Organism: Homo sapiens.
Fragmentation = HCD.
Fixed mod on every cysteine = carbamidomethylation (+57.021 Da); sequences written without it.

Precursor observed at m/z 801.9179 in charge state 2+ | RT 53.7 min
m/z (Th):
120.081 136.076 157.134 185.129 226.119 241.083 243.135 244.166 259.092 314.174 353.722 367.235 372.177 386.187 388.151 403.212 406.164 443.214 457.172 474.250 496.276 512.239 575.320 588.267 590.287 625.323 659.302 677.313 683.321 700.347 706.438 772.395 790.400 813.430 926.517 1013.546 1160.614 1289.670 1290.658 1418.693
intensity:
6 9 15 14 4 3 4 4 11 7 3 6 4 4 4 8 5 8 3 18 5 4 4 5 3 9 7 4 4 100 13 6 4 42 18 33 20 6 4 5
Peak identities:
y3: 403.21
y4: 474.25
y6: 700.35
y7: 813.43
y8: 926.52
y9: 1013.55
y10: 1160.61
y11: 1289.67
y12: 1418.69
b2: 185.13
b3: 314.17
b4: 443.21
b5: 590.29
b6: 677.31
b7: 790.40
y3-17: 386.19
y6-17: 683.32
b6-18: 659.30
b7-18: 772.40
a2: 157.13
int EE-18: 241.08
int IE: 243.14
int EE: 259.09
int IEE: 372.18
int EEF-18: 388.15
int EEF: 406.16
imm. F: 120.08
Ranking:
1) AIEEFSIIPEAPMR: 99%
Modified residues: none
Error: +5.6 ppm
Share of listed intensity explained: 84%
Observed mass: 1601.821 Da
Stretches of unproven order: A1-I2, P9-E10, P12-R14